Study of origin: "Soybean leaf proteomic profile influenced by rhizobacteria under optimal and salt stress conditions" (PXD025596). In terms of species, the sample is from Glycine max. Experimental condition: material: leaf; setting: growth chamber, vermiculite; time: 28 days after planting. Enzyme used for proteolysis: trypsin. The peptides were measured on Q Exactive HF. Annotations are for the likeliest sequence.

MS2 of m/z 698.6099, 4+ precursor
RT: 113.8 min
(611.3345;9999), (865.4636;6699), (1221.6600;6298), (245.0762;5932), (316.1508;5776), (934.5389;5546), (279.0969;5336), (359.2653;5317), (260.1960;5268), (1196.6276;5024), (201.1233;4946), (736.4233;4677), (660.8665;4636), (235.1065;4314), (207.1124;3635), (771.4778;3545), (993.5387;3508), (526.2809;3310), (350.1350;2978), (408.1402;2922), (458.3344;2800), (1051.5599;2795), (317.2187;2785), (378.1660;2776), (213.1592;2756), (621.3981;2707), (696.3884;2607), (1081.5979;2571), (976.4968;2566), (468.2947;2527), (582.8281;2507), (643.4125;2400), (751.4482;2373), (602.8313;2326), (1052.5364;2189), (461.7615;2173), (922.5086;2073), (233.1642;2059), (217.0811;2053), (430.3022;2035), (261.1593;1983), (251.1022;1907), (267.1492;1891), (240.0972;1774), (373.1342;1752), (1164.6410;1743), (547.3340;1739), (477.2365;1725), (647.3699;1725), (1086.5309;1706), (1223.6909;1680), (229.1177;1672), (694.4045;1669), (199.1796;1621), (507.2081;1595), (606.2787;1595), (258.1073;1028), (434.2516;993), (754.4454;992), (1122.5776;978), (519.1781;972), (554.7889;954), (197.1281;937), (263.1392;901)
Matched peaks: {"y2": 260.20, "y3": 359.27, "y4": 458.33, "y5": 621.40, "y6": 736.42, "y7": 865.46, "y8": 993.54, "y9": 1122.58, "b4": 434.25, "b5": 547.33, "b6": 694.40, "b8": 922.51, "b8++": 461.76, "b9": 1051.56, "b9++": 526.28, "b10": 1164.64, "b10++": 582.83, "b11": 1221.66, "b11++": 611.33, "b12++": 660.87, "b13++": 696.39, "y8-NH3": 976.50, "internal-LD-CO": 201.12, "internal-AY-CO": 207.11, "internal-VI": 213.16, "internal-DE-CO": 217.08, "internal-LD": 229.12, "internal-LF-CO": 233.16, "internal-AY": 235.11, "internal-EQ-H2O": 240.10, "internal-DE": 245.08, "internal-YD-CO": 251.10, "internal-EQ": 258.11, "internal-LF": 261.16, "internal-YV": 263.14, "internal-YD": 279.10, "internal-AYD": 350.14, "internal-DEQ": 373.13, "internal-DYV": 378.17, "internal-YDE": 408.14, "internal-DYVV": 477.24, "internal-EDYV": 507.21}
Likeliest peptide: KPAHLFLDELGVAYDEQEDYVVIK (prob. 99%)
PTMs: none; Elemental formula: C129H195N29O40; Explained intensity: 71%; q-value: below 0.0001; Neutral mass: 2790.410 Da; Order taken from the database: K1-H4, L7-D8, Y14-D15, I23-K24